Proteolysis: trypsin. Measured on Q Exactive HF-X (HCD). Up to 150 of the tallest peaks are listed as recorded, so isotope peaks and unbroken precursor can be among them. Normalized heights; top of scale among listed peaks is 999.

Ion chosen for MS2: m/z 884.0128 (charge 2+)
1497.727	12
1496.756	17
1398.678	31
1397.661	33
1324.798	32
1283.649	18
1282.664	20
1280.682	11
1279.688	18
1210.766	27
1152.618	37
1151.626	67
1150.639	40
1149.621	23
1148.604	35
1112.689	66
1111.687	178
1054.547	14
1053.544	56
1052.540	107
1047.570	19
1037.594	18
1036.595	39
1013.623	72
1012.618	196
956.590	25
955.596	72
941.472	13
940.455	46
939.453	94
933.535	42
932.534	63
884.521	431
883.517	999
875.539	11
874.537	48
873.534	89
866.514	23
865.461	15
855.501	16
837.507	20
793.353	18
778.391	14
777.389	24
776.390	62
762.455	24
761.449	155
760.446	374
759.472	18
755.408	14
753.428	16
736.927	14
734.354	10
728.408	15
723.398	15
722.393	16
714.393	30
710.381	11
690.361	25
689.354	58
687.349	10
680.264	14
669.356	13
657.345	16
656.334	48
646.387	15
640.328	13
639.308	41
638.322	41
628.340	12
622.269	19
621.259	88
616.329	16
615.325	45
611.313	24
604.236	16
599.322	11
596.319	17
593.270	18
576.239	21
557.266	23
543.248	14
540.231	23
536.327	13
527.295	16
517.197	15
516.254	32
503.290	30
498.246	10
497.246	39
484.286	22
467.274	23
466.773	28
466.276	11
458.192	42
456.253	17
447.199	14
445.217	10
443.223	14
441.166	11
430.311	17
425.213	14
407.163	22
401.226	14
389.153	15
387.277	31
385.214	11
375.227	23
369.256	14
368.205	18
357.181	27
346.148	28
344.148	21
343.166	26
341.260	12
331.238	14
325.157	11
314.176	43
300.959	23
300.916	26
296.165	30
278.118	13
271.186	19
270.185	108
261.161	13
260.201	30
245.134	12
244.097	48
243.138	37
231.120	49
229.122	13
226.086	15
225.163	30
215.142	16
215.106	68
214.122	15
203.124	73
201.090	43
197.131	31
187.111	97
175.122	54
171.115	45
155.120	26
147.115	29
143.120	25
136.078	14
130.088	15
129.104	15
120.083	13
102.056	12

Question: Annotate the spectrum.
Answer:
ion	m/z
y1 +K	147.115
y2 +L	260.201
y3 +A	331.238
y4 +V	430.311
y6 +TD	646.387
y7 +L	759.472
y9 +PV	955.596
y10 +G	1012.618
y11 +V	1111.687
y12 +V	1210.766
y13 +N	1324.798
b2 +EA	201.090
b3 +L	314.176
b4 +E	443.223
b5 +N	557.266
b6 +V	656.334
b7 +V	755.408
y1-H2O	129.104
y1-NH3	130.088
b3-H2O	296.165
b4-H2O	425.213
b6-H2O	638.322
b6-NH3	639.308
a1	102.056
a6	628.340
internal-ENV-H2O	325.157
internal-ENV	343.166
internal-LEN	357.181
internal-LENV	456.253
y10 M+1	1013.623
y11 M+1	1112.689

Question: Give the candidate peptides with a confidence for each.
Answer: EALENVVGPVLTDVALK
Reliability: secure, 99%
Another precursor seems to contribute: GLVVDMVIYSGEGADIK, 2+, precursor 883.47. Ions: b2 171.115, b3 270.185, b4 369.256, y3 375.227, b5 484.286, y5 503.290, b6 615.325, y7 689.354, b7 714.393, y8 776.390, y9 939.453, y10 1052.540, y14 1496.756